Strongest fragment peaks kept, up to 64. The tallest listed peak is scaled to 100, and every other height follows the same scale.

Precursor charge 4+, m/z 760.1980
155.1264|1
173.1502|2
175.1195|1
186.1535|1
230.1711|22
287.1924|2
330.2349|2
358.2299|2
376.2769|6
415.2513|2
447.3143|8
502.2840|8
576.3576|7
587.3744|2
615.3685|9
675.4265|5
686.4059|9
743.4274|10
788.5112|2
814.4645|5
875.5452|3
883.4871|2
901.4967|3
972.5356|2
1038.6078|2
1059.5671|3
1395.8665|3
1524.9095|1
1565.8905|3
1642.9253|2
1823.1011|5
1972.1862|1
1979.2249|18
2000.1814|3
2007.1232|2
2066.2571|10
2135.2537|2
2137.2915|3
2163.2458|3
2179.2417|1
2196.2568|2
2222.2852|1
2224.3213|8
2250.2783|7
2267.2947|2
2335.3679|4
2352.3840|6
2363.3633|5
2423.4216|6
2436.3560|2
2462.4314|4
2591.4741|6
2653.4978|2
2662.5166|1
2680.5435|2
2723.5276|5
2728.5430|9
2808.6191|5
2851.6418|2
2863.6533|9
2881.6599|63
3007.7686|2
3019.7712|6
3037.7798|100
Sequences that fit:
1) [TMT6plex]-GAGSIAGASASPK[TMT6plex]EK[TMT6plex]YSLVEAK[TMT6plex] [confident]
Chemical formula: C124[13C]16H233N29[15N]4O40
Monoisotopic mass: 3036.7631 Da
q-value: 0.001
Source protein: Desmoplakin (DSP, P15924)
Location: 2014-2035
Neutral mass: 3036.763 Da
Order taken from the database: P12-K13
Peak assignments: 230.1711 (whole tag); 287.1924 (b(1)); 330.2349 (a(2)); 358.2299 (b(2)); 376.2769 (y(1)); 415.2513 (b(3)); 447.3143 (y(2)); 502.2840 (b(4)); 576.3576 (y(3)); 587.3744 (a(5)); 615.3685 (b(5)); 675.4265 (y(4)); 686.4059 (b(6)); 743.4274 (b(7)); 788.5112 (y(5)); 814.4645 (b(8)); 875.5452 (y(6)); 883.4871 (b(9)-18); 901.4967 (b(9)); 972.5356 (b(10)); 1038.6078 (y(7)); 1059.5671 (b(11)); 1395.8665 (y(8)); 1524.9095 (y(9)); 1642.9253 (b(14)); 1972.1862 (a(15)); 1979.2249 (y(11)); 2000.1814 (b(15)); 2066.2571 (y(12)); 2135.2537 (a(16)); 2137.2915 (y(13)); 2163.2458 (b(16)); 2222.2852 (a(17)); 2224.3213 (y(14)); 2250.2783 (b(17)); 2335.3679 (y(16)-17); 2352.3840 (y(16)); 2363.3633 (b(18)); 2423.4216 (y(17)); 2462.4314 (b(19)); 2591.4741 (b(20)); 2662.5166 (b(21)); 2680.5435 (y(20)); 3037.7798 (p)

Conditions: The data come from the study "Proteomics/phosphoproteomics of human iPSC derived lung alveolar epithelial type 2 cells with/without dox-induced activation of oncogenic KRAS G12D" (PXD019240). Biological source: Homo sapiens. The sample: strain: iPSC line with NKX2-1 GFP and SFTPC tdTomato reporters; material: iPSC-derived alveolar epithelial type 2 cells; genotype: doxycycline-inducible KRAS G12D in AAVS1; extract: whole proteome; tmt mix: doxycycline vs vehicle. The sample was digested using trypsin. Instrument for these spectra: Q Exactive HF-X. Peaks come from MaxQuant's processed lists, in which most multiply charged fragments are given as 1+.